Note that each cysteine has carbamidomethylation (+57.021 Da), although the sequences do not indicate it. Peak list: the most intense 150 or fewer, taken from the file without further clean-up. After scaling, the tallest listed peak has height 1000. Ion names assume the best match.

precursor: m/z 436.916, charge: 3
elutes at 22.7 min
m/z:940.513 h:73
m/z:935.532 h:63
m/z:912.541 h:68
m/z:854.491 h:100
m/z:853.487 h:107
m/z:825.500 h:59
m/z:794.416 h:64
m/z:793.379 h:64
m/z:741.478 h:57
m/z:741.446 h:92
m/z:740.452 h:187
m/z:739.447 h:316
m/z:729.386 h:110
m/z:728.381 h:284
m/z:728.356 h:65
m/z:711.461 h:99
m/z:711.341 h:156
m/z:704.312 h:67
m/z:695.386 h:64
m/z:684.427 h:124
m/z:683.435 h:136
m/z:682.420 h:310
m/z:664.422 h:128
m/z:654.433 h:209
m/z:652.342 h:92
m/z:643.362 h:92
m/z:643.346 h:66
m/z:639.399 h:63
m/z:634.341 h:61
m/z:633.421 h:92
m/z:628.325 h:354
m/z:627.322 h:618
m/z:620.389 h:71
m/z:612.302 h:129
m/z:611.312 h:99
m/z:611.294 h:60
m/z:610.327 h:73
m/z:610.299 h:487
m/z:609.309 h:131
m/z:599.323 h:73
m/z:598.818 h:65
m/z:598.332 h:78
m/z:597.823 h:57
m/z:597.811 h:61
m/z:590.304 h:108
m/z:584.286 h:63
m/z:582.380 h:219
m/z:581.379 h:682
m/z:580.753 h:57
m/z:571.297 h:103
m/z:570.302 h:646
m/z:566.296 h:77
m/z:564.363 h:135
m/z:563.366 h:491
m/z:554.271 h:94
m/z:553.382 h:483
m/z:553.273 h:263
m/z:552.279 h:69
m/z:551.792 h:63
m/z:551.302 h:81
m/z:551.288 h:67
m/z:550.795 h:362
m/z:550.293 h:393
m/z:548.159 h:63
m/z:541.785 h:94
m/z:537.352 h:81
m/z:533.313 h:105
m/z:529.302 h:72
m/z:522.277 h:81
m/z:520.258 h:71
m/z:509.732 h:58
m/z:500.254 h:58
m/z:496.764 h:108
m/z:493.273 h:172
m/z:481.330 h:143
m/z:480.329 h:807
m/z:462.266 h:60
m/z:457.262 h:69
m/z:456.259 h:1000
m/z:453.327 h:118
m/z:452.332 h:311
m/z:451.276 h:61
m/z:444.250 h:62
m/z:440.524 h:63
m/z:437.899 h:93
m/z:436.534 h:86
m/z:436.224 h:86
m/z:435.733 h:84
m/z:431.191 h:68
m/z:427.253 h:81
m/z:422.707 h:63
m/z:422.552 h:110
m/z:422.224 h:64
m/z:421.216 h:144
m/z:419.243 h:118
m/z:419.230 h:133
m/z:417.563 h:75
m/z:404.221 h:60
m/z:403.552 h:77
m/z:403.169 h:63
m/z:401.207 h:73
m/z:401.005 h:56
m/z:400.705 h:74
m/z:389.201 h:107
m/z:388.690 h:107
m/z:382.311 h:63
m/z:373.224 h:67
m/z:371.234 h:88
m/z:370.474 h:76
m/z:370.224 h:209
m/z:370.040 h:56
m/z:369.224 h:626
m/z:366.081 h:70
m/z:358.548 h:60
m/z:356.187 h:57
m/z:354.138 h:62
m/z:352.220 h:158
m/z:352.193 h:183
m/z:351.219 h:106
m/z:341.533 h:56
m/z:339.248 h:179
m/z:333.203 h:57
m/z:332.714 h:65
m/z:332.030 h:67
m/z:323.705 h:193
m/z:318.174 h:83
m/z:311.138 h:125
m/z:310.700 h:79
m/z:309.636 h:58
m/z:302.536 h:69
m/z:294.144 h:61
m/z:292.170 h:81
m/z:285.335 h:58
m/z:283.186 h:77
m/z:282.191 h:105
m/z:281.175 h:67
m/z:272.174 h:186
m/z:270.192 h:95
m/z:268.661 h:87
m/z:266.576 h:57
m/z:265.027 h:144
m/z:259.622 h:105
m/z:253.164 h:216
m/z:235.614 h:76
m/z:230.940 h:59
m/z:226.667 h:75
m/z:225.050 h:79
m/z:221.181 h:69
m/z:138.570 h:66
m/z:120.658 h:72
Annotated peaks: 253.164 b2-NH3, 270.192 b2, 272.174 y2, 282.191 b5-H2O^2, 332.714 b6-H2O^2, 333.203 b6-NH3^2, 339.248 a3, 352.193 y3-NH3, 369.224 y3, 370.224 y3 iso1, 427.253 b8^2, 452.332 a4, 456.259 y4, 457.262 y4 iso1, 480.329 b4, 481.330 b4 iso1, 552.279 y5-H2O, 553.273 y5-NH3, 553.382 a5, 554.271 y5-NH3 iso1, 563.366 b5-H2O, 570.302 y5, 581.379 b5, 582.380 b5 iso1, 598.332 y11^2, 609.309 y6-H2O, 610.299 y6-NH3, 627.322 y6, 628.325 y6 iso1, 654.433 a6, 664.422 b6-H2O, 682.420 b6, 711.341 y7-NH3, 728.381 y7, 729.386 y7 iso1, 739.447 b7, 740.452 b7 iso1, 825.500 a8, 853.487 b8, 854.491 b8 iso1, 940.513 b9
Possible identities:
* IRPITTGNSPPR (confidence 99%)
Formula: C56H97N19O17
Monoisotopic mass: 1307.7310 Da
Explained intensity: 54%
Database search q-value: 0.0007
Order taken from the database: P3-I4, P11-R12

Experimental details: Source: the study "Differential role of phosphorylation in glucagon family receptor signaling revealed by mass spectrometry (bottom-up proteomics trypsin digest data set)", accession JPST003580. Sample from Homo sapiens. The study asks which C-terminal tail residues of glucagon-family class B1 GPCRs (GCGR, GIPR, GLP-1R) become phosphorylated after agonist stimulation. In this bottom-up dataset, HEK293-derived cells transiently expressing FLAG-tagged GCGR or GIPR were stimulated for 10 min with 1 µM native peptide agonist or DMSO vehicle. In a further GCGR experiment, cells were treated with a biotinylated agonist or antagonist and the receptor was enriched on streptavidin. Receptors were immunoprecipitated or enriched and digested with trypsin for phosphopeptide quantification. Proteolytic enzyme: trypsin.